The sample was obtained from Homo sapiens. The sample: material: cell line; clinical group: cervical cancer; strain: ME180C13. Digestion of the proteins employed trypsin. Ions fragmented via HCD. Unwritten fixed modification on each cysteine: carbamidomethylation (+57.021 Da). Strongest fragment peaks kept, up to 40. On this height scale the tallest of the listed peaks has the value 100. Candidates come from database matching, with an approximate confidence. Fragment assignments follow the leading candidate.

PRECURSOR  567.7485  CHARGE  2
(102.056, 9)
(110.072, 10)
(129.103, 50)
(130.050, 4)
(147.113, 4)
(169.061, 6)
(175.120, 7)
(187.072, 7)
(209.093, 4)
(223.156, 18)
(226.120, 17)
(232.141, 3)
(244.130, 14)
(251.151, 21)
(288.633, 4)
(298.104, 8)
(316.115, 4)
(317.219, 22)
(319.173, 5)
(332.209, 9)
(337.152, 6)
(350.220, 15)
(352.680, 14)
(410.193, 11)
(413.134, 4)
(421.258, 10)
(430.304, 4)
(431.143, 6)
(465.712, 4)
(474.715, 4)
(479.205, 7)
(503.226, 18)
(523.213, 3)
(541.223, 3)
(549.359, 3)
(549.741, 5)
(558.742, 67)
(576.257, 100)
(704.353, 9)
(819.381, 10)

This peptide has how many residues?
Its length is 10 residues.

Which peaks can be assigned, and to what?
175.12 [y1 +R], 232.14 [y2 +G], 319.17 [y3 +S], 479.21 [y4 +C], 576.26 [y5 +P], 288.63 [y5^2], 704.35 [y6 +K], 352.68 [y6^2], 819.38 [y7 +D], 410.19 [y7^2], 474.72 [y8^2 +E], 503.23 [y9^2 +G], 187.07 [b2 +EG], 316.12 [b3 +E], 431.14 [b4 +D], 465.71 [y8-18^2], 169.06 [b2-18], 298.10 [b3-18], 413.13 [b4-18], 541.22 [b5-18], 102.06 [a1], 558.74 [prec-18^2], 244.13 [int(DK)]

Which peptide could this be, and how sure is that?
EGEDKPCSGR (confidence 99%)

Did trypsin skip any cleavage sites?
There are none.

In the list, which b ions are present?
b2, b3 and b4.

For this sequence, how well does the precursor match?
The theoretical m/z is 567.7458, which gives an error of +4.7 ppm.